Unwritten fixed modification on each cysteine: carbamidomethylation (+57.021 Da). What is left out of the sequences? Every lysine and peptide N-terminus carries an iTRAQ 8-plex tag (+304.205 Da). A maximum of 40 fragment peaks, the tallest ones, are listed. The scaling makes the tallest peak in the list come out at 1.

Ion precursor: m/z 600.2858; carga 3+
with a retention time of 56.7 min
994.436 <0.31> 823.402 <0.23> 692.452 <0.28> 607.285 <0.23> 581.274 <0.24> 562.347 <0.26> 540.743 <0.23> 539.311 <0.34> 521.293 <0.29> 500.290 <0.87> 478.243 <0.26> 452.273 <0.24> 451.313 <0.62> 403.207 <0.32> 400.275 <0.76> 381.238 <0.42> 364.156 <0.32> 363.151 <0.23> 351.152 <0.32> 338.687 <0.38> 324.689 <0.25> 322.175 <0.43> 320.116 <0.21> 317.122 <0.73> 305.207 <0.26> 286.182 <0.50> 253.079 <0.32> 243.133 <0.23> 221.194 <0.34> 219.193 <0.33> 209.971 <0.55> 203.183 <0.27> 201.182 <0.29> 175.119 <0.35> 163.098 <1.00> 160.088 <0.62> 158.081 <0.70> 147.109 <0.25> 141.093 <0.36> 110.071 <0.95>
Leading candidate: FSHECNLEMTAR
Assignment confidence: 0.99
PTMs: only the fixed ones
Molecular formula: C68[13C]7H119N22[15N]O24S2
Calculated mass: 1797.8445 Da
Error: -5.0 ppm
Intensity explained: 23%
Bond coverage: 7 of 11
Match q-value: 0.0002
From protein: Angiotensin-converting enzyme (C7M84_002895, A0A3R7PPB7)
Order not shown by the fragments: C5-L7, M9-A11
Peak identities: 175.12: y1, 478.24: y4, 607.29: y5, 994.44: y8, 452.27: b1, 539.31: b2, 338.69: b3++, 403.21: b4++, 521.29: b2-H2O, 110.07: imm. H

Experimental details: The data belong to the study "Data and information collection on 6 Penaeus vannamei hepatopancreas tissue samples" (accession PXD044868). Sample organism: Penaeus vannamei. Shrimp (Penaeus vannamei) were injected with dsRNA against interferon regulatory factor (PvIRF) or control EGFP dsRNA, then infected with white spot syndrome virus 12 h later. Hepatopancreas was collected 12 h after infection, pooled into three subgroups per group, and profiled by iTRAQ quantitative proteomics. Sample details: material: hepatopancreas; treatment: white spot syndrome virus infection; time: 12 h post infection. Proteins were proteolysed with trypsin. Recorded on Q Exactive HF.